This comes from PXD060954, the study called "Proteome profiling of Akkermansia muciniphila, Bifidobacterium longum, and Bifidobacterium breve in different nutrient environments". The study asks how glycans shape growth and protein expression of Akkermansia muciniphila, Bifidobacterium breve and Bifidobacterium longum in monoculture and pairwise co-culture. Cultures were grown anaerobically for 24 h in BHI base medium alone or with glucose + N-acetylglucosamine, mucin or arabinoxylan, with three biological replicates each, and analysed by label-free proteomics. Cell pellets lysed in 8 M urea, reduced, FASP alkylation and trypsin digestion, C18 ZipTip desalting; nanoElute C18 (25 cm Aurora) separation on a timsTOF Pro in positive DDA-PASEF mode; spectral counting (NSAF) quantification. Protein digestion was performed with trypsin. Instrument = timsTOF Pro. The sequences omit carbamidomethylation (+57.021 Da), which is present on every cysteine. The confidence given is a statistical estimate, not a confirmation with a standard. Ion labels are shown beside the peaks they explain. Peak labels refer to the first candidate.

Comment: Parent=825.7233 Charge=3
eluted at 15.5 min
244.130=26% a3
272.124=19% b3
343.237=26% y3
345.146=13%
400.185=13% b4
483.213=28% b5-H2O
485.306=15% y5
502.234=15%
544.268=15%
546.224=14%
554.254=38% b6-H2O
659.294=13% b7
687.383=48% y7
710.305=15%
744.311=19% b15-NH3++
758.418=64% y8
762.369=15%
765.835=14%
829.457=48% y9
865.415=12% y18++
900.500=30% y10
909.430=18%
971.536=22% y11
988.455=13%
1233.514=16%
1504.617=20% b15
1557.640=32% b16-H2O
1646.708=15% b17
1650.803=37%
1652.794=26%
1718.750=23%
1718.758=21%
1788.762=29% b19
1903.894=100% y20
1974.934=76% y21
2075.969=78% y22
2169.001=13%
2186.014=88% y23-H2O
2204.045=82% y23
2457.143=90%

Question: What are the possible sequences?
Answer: DGVQTASSFSHGSNEAAAAMAAAPVK
Conf.: very high, 99%